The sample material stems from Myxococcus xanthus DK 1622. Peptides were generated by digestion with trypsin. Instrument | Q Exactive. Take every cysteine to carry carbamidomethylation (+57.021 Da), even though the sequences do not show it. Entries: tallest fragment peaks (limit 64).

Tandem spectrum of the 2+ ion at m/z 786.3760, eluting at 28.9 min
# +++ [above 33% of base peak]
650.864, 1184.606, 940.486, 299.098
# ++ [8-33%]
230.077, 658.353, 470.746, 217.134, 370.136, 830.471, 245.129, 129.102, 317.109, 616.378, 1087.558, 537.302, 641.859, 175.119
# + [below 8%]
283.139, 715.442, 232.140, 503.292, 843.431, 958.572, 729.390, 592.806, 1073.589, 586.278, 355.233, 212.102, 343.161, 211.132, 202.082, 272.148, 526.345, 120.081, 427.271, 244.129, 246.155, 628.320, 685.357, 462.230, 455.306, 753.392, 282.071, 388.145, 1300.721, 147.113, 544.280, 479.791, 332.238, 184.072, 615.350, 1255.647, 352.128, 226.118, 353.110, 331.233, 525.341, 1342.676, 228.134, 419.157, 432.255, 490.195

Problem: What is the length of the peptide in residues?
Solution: 15 residues.

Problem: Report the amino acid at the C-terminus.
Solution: Arginine, symbol R.

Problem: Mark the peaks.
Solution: 175.119 = y1 | 232.140 = y2 | 462.230 = y4 | 658.353 = y6 | 729.390 = y7 | 843.431 = y8 | 940.486 = y9 | 470.746 = y9++ | 1087.558 = y10 | 544.280 = y10++ | 1184.606 = y11 | 592.806 = y11++ | 1255.647 = y12 | 628.320 = y12++ | 1342.676 = y13 | 230.077 = b2 | 317.109 = b3 | 388.145 = b4 | 299.098 = b3-H2O | 370.136 = b4-H2O | 202.082 = a2 | 212.102 = internal PN | 217.134 = internal PF-CO | 245.129 = internal PF | 283.139 = internal PNA | 120.081 = imm. F

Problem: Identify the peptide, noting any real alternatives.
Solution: NDSAPFPNAPVTEGR (confidence 99%)

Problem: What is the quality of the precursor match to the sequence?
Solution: The theoretical value, m/z 786.3761, yields a relative error of -0.1 ppm.

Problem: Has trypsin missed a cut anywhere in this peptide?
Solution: None.

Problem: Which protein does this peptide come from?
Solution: Bacterial surface antigen (D15) domain-containing protein (MXAN_1188, Q1DD26), residues 608 to 622.

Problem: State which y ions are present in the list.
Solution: y1, y2, y4, y6, y7, y8, y9, y10, y11, y12 and y13.